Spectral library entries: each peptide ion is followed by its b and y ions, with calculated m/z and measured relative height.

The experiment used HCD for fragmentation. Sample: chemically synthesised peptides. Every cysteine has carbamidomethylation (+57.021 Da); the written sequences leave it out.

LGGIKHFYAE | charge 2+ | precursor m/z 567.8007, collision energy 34
(1021.510,41)[y9]  (987.541,17)[b9]  (964.489,19)[y8]  (916.504,55)[b8]  (794.383,34)[y6]
(753.441,96)[b7]  (666.288,18)[y5]  (606.372,35)[b6]  (511.259,65)[y9++]  (494.274,64)[b9++]
(482.748,18)[y8++]  (458.756,63)[b8++]  (382.161,11)[y3]  (377.224,46)[b7++]  (228.134,33)[b3]
(219.098,100)[y2]  (171.113,42)[b2]  (148.060,70)[y1]

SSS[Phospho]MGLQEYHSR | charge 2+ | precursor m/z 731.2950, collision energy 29
(1120.520,19)[y9]  (989.480,96)[y8]  (932.458,27)[y7]  (819.374,100)[y6]  (691.316,61)[y5]
(562.273,43)[y4]  (560.764,17)[y9++]  (495.244,18)[y8++]  (466.733,4)[y7++]  (399.210,40)[y3]
(342.070,6)[b3]  (262.151,36)[y2]  (175.119,9)[y1]  (175.071,2)[b2]

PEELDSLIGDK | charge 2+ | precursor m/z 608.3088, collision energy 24
(1118.558,43)[y10]  (1069.505,6)[b10]  (989.515,100)[y9]  (897.456,7)[b8]  (860.472,36)[y8]
(784.372,8)[b7]  (747.388,40)[y7]  (632.361,31)[y6]  (584.256,23)[b5]  (559.782,3)[y10++]
(545.329,5)[y5]  (469.229,19)[b4]  (432.245,14)[y4]  (356.145,45)[b3]  (319.161,36)[y3]
(262.140,5)[y2]  (227.103,90)[b2]  (147.113,15)[y1]

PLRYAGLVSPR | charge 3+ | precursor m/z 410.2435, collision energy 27
(870.520,2)[b8]  (862.478,1)[y8]  (771.451,44)[b7]  (699.415,2)[y7]  (658.367,60)[b6]
(628.378,14)[y6]  (601.346,6)[b5]  (571.356,8)[y5]  (566.335,78)[y10++]  (530.309,2)[b4]
(509.793,22)[y9++]  (479.279,1)[b9++]  (458.272,96)[y4]  (435.763,3)[b8++]  (386.229,12)[b7++]
(367.245,5)[b3]  (359.204,100)[y3]  (329.687,13)[b6++]  (301.176,8)[b5++]  (286.182,1)[y5++]
(272.172,26)[y2]  (265.658,3)[b4++]  (229.640,9)[y4++]  (211.144,2)[b2]  (184.126,1)[b3++]
(180.106,4)[y3++]  (175.119,14)[y1]  (136.589,2)[y2++]

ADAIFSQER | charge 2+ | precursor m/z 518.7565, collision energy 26
(965.469,1)[y8]  (850.442,11)[y7]  (779.405,16)[y6]  (666.321,100)[y5]  (519.252,30)[y4]
(432.220,4)[y3]  (425.725,2)[y7++]  (390.206,2)[y6++]  (371.193,11)[b4]  (333.664,2)[y5++]
(304.162,2)[y2]  (258.108,36)[b3]  (187.071,10)[b2]  (175.119,2)[y1]

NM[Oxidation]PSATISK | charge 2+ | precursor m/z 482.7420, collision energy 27
(703.398,100)[y7]  (606.346,5)[y6]  (519.314,3)[y5]  (448.277,3)[y4]  (425.721,5)[y8++]
(352.203,7)[y7++]  (347.229,2)[y3]  (262.086,47)[b2]  (234.145,5)[y2]  (147.113,2)[y1]

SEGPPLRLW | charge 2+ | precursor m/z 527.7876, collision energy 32
(850.478,3)[b8]  (838.493,73)[y7]  (781.472,23)[y6]  (737.394,4)[b7]  (684.419,100)[y5]
(587.366,7)[y4]  (474.282,6)[y3]  (419.750,4)[y7++]  (391.240,47)[y6++]  (371.156,1)[b4]
(342.713,8)[y5++]  (318.181,3)[y2]  (274.103,8)[b3]  (217.082,25)[b2]  (205.097,6)[y1]

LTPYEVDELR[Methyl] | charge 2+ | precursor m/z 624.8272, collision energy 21
(1034.515,11)[y8]  (937.463,1)[y7]  (774.399,2)[y6]  (645.357,1)[y5]  (568.285,3)[y9++]
(546.288,1)[y4]  (517.761,100)[y8++]  (215.139,6)[b2]

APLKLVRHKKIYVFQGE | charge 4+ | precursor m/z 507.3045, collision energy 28
(847.535,8)[b14++]  (774.001,13)[b13++]  (724.467,4)[b12++]  (627.052,59)[b16+++]  (608.045,81)[b15+++]
(586.393,2)[b10++]  (582.346,1)[y14+++]  (565.359,100)[b14+++]  (523.360,2)[b5]  (522.345,4)[b9++]
(516.336,35)[b13+++]  (483.314,4)[b12+++]  (458.298,2)[b8++]  (428.959,1)[b11+++]  (410.276,2)[b4]
(389.769,2)[b7++]  (333.140,2)[y3]  (282.181,3)[b3]  (205.082,61)[y2]  (169.097,10)[b2]
(148.060,66)[y1]